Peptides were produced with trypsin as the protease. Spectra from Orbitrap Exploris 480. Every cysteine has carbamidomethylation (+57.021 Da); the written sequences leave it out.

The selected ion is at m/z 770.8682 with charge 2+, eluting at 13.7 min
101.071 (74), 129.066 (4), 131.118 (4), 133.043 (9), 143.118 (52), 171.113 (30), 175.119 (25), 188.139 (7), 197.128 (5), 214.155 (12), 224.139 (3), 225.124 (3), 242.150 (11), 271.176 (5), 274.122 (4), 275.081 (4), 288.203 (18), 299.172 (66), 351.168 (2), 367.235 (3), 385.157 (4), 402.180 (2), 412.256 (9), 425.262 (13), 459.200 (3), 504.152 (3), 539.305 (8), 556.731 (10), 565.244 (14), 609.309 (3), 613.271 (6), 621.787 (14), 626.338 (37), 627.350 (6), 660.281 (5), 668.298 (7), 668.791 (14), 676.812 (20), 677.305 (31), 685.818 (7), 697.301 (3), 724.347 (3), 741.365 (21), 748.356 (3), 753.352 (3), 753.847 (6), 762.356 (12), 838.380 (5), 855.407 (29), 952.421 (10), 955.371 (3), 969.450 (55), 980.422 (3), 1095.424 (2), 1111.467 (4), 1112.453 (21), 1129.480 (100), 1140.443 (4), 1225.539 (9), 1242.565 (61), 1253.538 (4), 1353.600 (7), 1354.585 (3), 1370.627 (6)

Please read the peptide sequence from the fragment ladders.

Precursor m/z 770.8682 at 2+ works out to 1539.722 Da neutral mass.

y ladder, starting at 19.018 for water plus a proton, read from the C-terminus:
y1 175.119: +156.101 = R
y2 288.203: +113.084 = L/I
y3 425.262: +137.059 = H
y4 539.305: +114.043 = N
y5 626.338: +87.033 = S
y6 741.365: +115.027 = D
y7 855.407: +114.042 = N
y8 969.450: +114.043 = N
y9 1129.480: +160.030 = C(+57.02)
y10 1242.565: +113.085 = L/I
y11 1370.627: +128.062 = Q
Whole peptide (MH+) minus the last y ion: 170.10 = a mass that would fit A + V, or G + L/I

The b-ion series, read from the N-terminus, with a start of 1.007 (one proton):
b2 171.113: +170.106 = a mass that would fit A + V, or G + L/I
b3 299.172: +128.059 = Q
b4 412.256: +113.084 = L/I
b(n) 1253.538: +841.282 = residues not identified by this step
From the last b ion to the whole peptide (MH+, less water): 269.18 = a mass that would fit L/I + R

Combined: [170.106]QLCNNDSNHLR. These steps give only the mass of each gap. Each L may be isoleucine.

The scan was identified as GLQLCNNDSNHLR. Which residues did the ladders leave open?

170.106 = GL (calculated 170.106)
The whole peptide comes to 1539.721 Da, against 1539.722 measured.

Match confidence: 99%
Ions assigned: y9 (1129.480); Q immonium (101.071); b3 (299.172); y10 (1242.565); y8 (969.450); a2 (143.118); y5 (626.338); y11-NH3 2+ (677.305); b2 (171.113); y7 (855.407); y1 (175.119); y9-NH3 (1112.453); y6 (741.365); y11-H2O 2+ (676.812); y2 (288.203); y9 2+ (565.244); y10 2+ (621.787); y3 (425.262); prec-NH3 2+ (762.356); internal LQ-CO (214.155); internal LQ (242.150); y9-NH3 2+ (556.731); y8-NH3 (952.421); y10-NH3 (1225.539); b4 (412.256); C(cam) immonium (133.043); y4 (539.305); y11 2+ (685.818); y11-NH3 (1353.600); y11 (1370.627); y10-NH3 2+ (613.271); a3 (271.176); y7-NH3 (838.380); y9-H2O (1111.467); internal LC (274.122); b11 (1253.538); internal CN (275.081); internal CNND (504.152); y5-NH3 (609.309); internal QLC (402.180)